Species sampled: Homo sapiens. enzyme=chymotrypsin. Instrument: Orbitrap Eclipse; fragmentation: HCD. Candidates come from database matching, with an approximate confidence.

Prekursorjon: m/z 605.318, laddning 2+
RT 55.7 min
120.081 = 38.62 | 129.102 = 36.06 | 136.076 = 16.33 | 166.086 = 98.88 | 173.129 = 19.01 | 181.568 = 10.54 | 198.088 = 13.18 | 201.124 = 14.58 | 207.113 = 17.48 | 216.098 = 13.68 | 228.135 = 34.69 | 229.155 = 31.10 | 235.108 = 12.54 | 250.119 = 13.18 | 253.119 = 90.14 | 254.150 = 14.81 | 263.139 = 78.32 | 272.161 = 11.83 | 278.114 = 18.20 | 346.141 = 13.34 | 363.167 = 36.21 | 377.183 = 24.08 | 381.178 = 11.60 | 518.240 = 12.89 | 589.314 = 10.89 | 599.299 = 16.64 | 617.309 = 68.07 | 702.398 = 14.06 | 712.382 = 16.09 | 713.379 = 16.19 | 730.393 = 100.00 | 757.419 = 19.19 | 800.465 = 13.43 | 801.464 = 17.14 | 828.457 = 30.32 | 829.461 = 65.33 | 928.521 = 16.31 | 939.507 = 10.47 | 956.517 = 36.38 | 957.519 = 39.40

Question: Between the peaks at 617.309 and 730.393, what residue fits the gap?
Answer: The residue matching the gap of 113.084 is leucine or isoleucine (L/I), residue mass 113.084.

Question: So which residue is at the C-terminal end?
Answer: The residue is phenylalanine (F).

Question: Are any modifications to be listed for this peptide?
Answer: Yes: carbamidomethylation on C2.

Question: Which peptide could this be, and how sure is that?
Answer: KC[Carbamidomethyl]QTVIVQSF - 99%

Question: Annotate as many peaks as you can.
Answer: {"y1": 166.086, "y2": 253.119, "y3": 381.178, "b4": 518.240, "b5": 617.309, "b6": 730.393, "b7": 829.461, "b8": 957.519, "y2-H2O": 235.108, "y3-H2O": 363.167, "b5-H2O": 599.299, "b6-H2O": 712.382, "b8-H2O": 939.507, "a5": 589.314, "a6": 702.398, "a7": 801.464, "int(TV-CO)": 173.129, "int(QS-H2O)": 198.088, "int(TV)": 201.124, "int(QS)": 216.098, "int(VQ)": 228.135, "imm F": 120.081}